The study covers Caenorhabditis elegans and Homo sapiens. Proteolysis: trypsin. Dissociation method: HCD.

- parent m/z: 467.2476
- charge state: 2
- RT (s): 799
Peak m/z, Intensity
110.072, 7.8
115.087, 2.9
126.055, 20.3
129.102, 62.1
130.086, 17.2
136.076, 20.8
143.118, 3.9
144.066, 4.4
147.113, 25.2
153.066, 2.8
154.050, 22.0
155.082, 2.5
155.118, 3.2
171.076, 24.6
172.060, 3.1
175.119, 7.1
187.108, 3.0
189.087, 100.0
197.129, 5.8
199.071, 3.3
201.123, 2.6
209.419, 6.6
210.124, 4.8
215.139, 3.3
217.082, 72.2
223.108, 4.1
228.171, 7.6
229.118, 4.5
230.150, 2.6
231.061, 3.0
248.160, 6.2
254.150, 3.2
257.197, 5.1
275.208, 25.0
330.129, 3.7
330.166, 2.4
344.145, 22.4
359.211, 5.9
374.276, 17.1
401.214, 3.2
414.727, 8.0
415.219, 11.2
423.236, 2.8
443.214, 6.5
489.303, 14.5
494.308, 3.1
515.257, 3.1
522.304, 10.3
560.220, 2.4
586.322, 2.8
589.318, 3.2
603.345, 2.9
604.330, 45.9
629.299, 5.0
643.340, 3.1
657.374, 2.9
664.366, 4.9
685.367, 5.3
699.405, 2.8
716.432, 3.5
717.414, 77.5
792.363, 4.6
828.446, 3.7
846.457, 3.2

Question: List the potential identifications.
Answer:
#1 SEIDN(deam)VKK, probability 0.99

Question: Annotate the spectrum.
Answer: 189.087 [a2+] | 717.414 [y6+] | 217.082 [b2+] | 129.102 [y1-H2O+] | 604.330 [y5+] | 147.113 [y1+] | 275.208 [y2+] | 344.145 [int(IDN(deam))] | 130.086 [y1-NH3+] | 374.276 [y3+] | 489.303 [y4+] | 415.219 [y7-NH3++] | 414.727 [y7-H2O++] | 228.171 [int(VK)] | 443.214 [int(IDN(deam)V)] | 359.211 [y6++] | 257.197 [y2-H2O+] | 229.118 [int(ID)] | 330.129 [int(DN(deam)V)] | 828.446 [y7-H2O+] | 199.071 [b2-H2O+] | 846.457 [y7+] | 231.061 [int(DN(deam))] | 586.322 [y5-H2O+] | 699.405 [y6-H2O+] | 201.123 [int(ID-CO)] | 560.220 [b5+] | 330.166 [b3+]